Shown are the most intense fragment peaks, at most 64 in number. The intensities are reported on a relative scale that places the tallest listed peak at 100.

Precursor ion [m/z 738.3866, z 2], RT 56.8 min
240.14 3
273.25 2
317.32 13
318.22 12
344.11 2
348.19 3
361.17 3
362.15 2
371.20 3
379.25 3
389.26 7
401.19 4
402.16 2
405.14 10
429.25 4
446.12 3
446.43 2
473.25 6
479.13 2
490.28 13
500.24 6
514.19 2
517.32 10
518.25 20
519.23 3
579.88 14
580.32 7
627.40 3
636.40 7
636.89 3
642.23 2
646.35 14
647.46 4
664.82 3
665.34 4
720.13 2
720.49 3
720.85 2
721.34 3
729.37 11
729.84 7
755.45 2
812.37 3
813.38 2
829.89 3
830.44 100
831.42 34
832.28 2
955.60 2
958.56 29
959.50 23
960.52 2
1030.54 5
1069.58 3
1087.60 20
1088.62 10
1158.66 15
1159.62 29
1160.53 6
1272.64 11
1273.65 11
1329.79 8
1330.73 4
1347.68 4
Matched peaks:
y3 +LGK 317.32
y4 +E 446.43
y5 +A 517.32
y8 +PSE 830.44
y9 +K 958.56
y10 +E 1087.60
y11 +A 1158.66
y11++ 579.88
y12++ +I 636.40
b3 +FGI 318.22
b4 +A 389.26
b5 +E 518.25
b10 1030.54
b11 +E 1159.62
b12 +L 1272.64
b13 +G 1329.79
y4-NH3 429.25
y10-H2O 1069.58
b4-H2O 371.20
a4 361.17
a5 490.28
y6 or b6 646.35
parent-H2O++ 729.37
b5 13C 519.23
y8 13C 831.42
y10 13C 1088.62
b11 13C 1160.53
b13 13C 1330.73
Hits:
  FGIAEKPSEAELGK: firm, 99%
PTMs: none
Elemental formula: C66H106N16O22
Cleavages seen: 10 of 13
Species: Prymnesium parvum
Stretches of unproven order: F1-G2, P7-E9

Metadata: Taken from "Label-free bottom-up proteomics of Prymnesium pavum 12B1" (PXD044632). Material from Prymnesium parvum was analysed. Experimental condition: strain: 12B1; material: lyophilized cell pellet; extract: tryptic peptides (urea/SDS lysate). The protease used was trypsin. Instrument and fragmentation method: Orbitrap Fusion, CID. Fragment tolerance: 0.5 m/z.